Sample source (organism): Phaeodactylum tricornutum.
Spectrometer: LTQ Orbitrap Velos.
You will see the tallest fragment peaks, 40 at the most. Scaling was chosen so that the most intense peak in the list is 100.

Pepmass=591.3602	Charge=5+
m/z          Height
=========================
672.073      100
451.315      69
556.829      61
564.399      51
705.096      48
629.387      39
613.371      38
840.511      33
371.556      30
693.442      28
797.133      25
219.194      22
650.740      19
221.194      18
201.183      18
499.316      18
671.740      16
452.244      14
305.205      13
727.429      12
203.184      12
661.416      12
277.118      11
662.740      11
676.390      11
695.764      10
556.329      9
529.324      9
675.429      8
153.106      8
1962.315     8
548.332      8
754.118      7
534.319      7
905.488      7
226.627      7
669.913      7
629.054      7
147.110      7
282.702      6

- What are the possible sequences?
  1. [iTRAQ8plex]-M[Oxidation]IK[iTRAQ8plex]DILDK[iTRAQ8plex]QVFELK[iTRAQ8plex] (99%)

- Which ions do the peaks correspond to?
  int FE = 277.118, y2^2 = 282.702, y1 = 451.315, b1 = 452.244, b3^2 = 499.316, y6^2 = 534.319, int K[iTRAQ8plex]D = 548.332, b4^2 = 556.829, y2 = 564.399, b5^2 = 613.371, b8^3 = 629.387, int IK[iTRAQ8plex]D = 661.416, b6^2 = 669.913, b9^3 = 672.073, y3-H2O = 675.429, int DK[iTRAQ8plex]Q = 676.390, y3 = 693.442, b10^3 = 705.096, b7^2 = 727.429, b11^3 = 754.118, b12^3 = 797.133, y4 = 840.511

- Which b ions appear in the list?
  b1, b3, b4, b5, b6, b7, b8, b9, b10, b11 and b12.

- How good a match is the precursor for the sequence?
  Referenced to the computed m/z of 591.3634, the error is -5.3 ppm.